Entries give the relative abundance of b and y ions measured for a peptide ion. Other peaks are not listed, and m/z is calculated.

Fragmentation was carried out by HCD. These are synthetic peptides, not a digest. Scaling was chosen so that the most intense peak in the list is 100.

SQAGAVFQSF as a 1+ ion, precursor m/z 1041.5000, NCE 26
166.09,"3"(y1) 216.10,"12"(b2) 253.12,"2"(y2) 287.14,"9"(b3) 344.16,"8"(b4) 381.18,"21"(y3) 415.19,"66"(b5) 514.26,"100"(b6) 528.25,"37"(y4) 627.31,"18"(y5)
661.33,"60"(b7) 698.35,"4"(y6) 755.37,"10"(y7) 789.39,"39"(b8) 826.41,"20"(y8) 876.42,"27"(b9)

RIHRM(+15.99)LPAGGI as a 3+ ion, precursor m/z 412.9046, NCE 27
132.10,"16"(y1) 189.12,"11"(y2) 246.14,"1"(y3) 355.70,"1"(b5²⁺) 412.24,"8"(b6²⁺) 414.23,"2"(y5) 460.77,"1"(b7²⁺) 496.28,"13"(b8²⁺) 524.80,"40"(b9²⁺) 553.31,"100"(b10²⁺)

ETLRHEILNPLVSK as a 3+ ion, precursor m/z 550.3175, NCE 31
147.11,"23"(y1) 231.10,"2"(b2) 234.14,"55"(y2) 272.18,"14"(y5²⁺) 319.17,"11"(b5²⁺) 329.20,"4"(y6²⁺) 333.21,"29"(y3) 383.70,"82"(b6²⁺) 440.24,"59"(b7²⁺) 446.30,"6"(y4)
496.78,"20"(b8²⁺) 500.28,"12"(b4) 543.35,"88"(y5) 553.80,"100"(b9²⁺) 602.33,"33"(b10²⁺) 637.34,"23"(b5) 653.39,"6"(y11²⁺) 657.39,"47"(y6) 658.87,"14"(b11²⁺) 709.93,"17"(y12²⁺)
751.92,"2"(b13²⁺) 760.45,"10"(y13²⁺) 766.38,"42"(b6) 770.48,"50"(y7) 879.47,"19"(b7) 883.56,"14"(y8) 992.55,"8"(b8) 1012.60,"2"(y9) 1106.60,"15"(b9)

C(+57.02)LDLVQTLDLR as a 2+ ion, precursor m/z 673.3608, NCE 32
175.12,"10"(y1) 274.12,"32"(b2) 288.20,"63"(y2) 389.15,"100"(b3) 403.23,"10"(y3) 502.23,"19"(b4) 516.31,"8"(y4) 601.30,"5"(b5) 617.36,"27"(y5) 745.42,"74"(y6)
844.49,"62"(y7) 957.57,"29"(y8) 1072.60,"86"(y9) 1185.68,"6"(y10)

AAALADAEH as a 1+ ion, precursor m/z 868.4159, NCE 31
143.08,"6"(b2) 156.08,"100"(y1) 214.12,"45"(b3) 285.12,"23"(y2) 327.20,"36"(b4) 356.16,"37"(y3) 398.24,"16"(b5) 471.18,"37"(y4) 513.27,"27"(b6) 542.22,"44"(y5)
584.30,"14"(b7) 655.30,"15"(y6) 713.35,"11"(b8) 726.34,"17"(y7) 797.38,"3"(y8)

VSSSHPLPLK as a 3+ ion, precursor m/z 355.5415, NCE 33
147.11,"48"(y1) 187.11,"5"(b2) 260.20,"18"(y2) 284.20,"2"(y5²⁺) 352.73,"10"(y6²⁺) 357.25,"100"(y3) 396.24,"3"(y7²⁺) 439.76,"4"(y8²⁺) 470.33,"10"(y4) 483.27,"6"(y9²⁺)
498.23,"1"(b5) 567.39,"36"(y5) 704.45,"2"(y6) 708.37,"1"(b7)

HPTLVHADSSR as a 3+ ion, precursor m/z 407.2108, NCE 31
175.12,"13"(y1) 235.12,"39"(b2) 262.15,"3"(y2) 274.66,"3"(b5²⁺) 336.17,"3"(b3) 336.66,"63"(y6²⁺) 343.19,"14"(b6²⁺) 349.18,"47"(y3) 386.19,"15"(y7²⁺) 436.22,"2"(b8²⁺)
442.73,"13"(y8²⁺) 449.25,"10"(b4) 464.21,"41"(y4) 493.26,"25"(y9²⁺) 535.25,"100"(y5) 541.78,"41"(y10²⁺) 548.32,"34"(b5) 672.31,"79"(y6) 771.37,"31"(y7) 884.46,"15"(y8)
985.51,"9"(y9)

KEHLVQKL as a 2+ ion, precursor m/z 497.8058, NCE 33
132.10,"16"(y1) 258.14,"24"(b2) 260.20,"100"(y2) 304.18,"8"(b5²⁺) 368.21,"11"(b6²⁺) 369.24,"37"(y6²⁺) 388.26,"18"(y3) 395.20,"39"(b3) 432.26,"47"(b7²⁺) 433.76,"8"(y7²⁺)
487.32,"29"(y4) 508.29,"55"(b4) 600.41,"24"(y5) 607.36,"87"(b5) 735.41,"92"(b6) 737.47,"58"(y6) 863.51,"11"(b7) 866.51,"29"(y7)

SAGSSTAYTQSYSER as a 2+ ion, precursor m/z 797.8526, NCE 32
159.08,"21"(b2) 175.12,"12"(y1) 216.10,"20"(b3) 303.13,"11"(b4) 304.16,"4"(y2) 390.16,"1"(b5) 391.19,"13"(y3) 491.21,"2"(b6) 517.23,"2"(y8²⁺) 554.26,"9"(y4)
562.25,"2"(b7) 641.29,"27"(y5) 769.35,"27"(y6) 826.36,"2"(b9) 870.40,"77"(y7) 1033.46,"100"(y8) 1104.50,"70"(y9) 1205.54,"40"(y10) 1292.58,"35"(y11) 1379.61,"6"(y12)
1436.63,"14"(y13)